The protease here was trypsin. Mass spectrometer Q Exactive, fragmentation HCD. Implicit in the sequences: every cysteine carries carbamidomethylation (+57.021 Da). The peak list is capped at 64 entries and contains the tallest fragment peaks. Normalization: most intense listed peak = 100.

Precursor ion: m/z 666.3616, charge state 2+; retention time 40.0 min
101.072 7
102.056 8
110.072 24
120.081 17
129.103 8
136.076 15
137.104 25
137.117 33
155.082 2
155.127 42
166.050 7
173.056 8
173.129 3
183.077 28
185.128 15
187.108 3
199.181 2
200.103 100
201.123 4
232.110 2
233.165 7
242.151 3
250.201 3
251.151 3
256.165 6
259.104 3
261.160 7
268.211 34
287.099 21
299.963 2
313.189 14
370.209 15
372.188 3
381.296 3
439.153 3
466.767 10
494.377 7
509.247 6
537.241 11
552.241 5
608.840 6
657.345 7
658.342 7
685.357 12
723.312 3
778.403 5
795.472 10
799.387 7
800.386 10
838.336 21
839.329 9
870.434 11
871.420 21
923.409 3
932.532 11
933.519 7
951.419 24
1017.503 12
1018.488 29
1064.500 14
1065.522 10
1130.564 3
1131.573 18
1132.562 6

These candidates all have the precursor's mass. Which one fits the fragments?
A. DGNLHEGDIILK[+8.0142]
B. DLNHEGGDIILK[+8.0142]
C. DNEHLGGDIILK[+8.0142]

Answer: A

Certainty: 0.90
Fragment assignments: 102.06 = Imm-E | 110.07 = Imm-H | 137.12 = y(1)-H2O | 155.13 = y(1) | 173.06 = b(2) | 250.20 = y(2)-H2O | 259.10 = a(3) | 268.21 = y(2) | 287.10 = b(3) | 381.30 = y(3) | 466.77 = y(8)++ | 494.38 = y(4) | 509.25 = a(5) | 537.24 = b(5) | 608.84 = y(11)++ | 657.35 = p-H2O++ | 723.31 = b(7) | 795.47 = y(7) | 838.34 = b(8) | 932.53 = y(8) | 951.42 = b(9) | 1064.50 = b(10)